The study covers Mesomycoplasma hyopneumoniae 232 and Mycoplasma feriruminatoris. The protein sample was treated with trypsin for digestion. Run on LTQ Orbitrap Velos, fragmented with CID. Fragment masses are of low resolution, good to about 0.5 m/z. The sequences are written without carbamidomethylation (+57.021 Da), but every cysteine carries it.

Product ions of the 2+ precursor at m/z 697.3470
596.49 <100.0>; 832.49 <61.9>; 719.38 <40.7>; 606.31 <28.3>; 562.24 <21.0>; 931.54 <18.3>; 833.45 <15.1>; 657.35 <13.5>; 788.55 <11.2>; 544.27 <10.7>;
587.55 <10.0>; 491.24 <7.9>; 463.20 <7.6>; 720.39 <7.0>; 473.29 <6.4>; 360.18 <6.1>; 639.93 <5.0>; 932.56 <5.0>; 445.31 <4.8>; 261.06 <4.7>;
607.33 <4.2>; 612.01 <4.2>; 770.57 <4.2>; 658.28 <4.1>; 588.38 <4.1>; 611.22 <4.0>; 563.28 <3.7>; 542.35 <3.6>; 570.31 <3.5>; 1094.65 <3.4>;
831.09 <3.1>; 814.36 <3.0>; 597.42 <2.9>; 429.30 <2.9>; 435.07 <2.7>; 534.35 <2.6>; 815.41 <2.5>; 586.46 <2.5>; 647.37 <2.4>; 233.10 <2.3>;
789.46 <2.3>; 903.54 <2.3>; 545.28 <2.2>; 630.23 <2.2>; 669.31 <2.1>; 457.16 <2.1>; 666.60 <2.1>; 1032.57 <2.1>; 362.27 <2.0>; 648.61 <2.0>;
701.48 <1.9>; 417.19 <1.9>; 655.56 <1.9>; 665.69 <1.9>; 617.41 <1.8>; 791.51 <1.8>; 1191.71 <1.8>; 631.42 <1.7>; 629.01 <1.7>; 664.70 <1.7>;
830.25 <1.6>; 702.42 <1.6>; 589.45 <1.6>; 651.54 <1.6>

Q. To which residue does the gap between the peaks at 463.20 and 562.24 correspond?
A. Observed difference: 99.04. Matching residue: valine (V). Residue mass: 99.07.

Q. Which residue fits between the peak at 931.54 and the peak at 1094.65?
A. Delta = 163.11; match: tyrosine (Y) (residue mass 163.06).

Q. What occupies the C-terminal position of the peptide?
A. Lysine, written K.

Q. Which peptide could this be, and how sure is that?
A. DSPYVIIDENTK
Probability: 0.99
Also possible: n/a

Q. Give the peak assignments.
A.
362.27 → y3
491.24 → y4
606.31 → y5
719.38 → y6
360.18 → y6(2+)
832.49 → y7
931.54 → y8
1094.65 → y9
596.49 → y10(2+)
639.93 → y11(2+)
463.20 → b4
562.24 → b5
788.55 → b7
903.54 → b8
1032.57 → b9
473.29 → y4-H2O
587.55 → y10-H2O(2+)
445.31 → b4-H2O
544.27 → b5-H2O
657.35 → b6-H2O
770.57 → b7-H2O
534.35 → a5
647.37 → a6
563.28 → b5 M+1
607.33 → y5 M+1
658.28 → b6-H2O M+1
720.39 → y6 M+1
789.46 → b7 M+1
833.45 → y7 M+1
932.56 → y8 M+1

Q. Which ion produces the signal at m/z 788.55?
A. The ion b7 accounts for m/z 788.55: the first 7 residues (DSPYVII), charge 1+.